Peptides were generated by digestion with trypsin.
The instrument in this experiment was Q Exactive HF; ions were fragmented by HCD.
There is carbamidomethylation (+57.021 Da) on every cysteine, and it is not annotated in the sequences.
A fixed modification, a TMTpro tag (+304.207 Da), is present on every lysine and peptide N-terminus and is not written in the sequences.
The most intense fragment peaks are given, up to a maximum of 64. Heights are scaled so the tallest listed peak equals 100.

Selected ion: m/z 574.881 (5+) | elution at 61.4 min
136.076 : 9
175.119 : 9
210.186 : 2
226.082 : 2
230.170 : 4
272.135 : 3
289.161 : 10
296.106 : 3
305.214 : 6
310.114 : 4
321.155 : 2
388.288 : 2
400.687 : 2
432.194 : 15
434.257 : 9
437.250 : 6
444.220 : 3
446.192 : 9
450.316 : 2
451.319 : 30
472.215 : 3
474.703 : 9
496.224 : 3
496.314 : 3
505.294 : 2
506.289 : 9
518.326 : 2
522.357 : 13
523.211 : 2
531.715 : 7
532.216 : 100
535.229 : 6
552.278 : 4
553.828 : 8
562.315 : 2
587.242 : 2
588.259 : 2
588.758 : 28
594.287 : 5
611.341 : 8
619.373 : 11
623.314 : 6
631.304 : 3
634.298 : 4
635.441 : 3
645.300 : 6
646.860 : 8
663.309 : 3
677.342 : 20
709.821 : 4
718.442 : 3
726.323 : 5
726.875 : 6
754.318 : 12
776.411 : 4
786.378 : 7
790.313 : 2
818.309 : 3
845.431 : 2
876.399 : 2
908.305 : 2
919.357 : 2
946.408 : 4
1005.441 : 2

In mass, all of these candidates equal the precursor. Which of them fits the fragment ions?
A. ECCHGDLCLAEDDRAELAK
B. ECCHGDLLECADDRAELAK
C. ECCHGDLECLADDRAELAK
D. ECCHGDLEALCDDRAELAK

Select B (ECCHGDLLECADDRAELAK). How many b and y ions does each candidate match? 13 for A, 17 for B, 14 for C and 13 for D.

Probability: 99%
Matched peaks: 272.135 is internal-DR, 305.214 is tag ion, 310.114 is internal-HGD, 434.257 is b(1), 446.192 is b(4)++, 451.319 is y(1), 472.215 is internal-DRAE, 474.703 is b(5)++, 496.314 is y(6)++, 522.357 is y(2), 523.211 is b(6)-H2O++, 532.216 is b(6)++, 553.828 is y(7)++, 588.758 is b(7)++, 594.287 is b(2), 611.341 is y(8)++, 635.441 is y(3), 645.300 is b(8)++, 646.860 is y(9)++, 709.821 is b(9)++, 726.323 is a(3), 726.875 is y(10)++, 754.318 is b(3)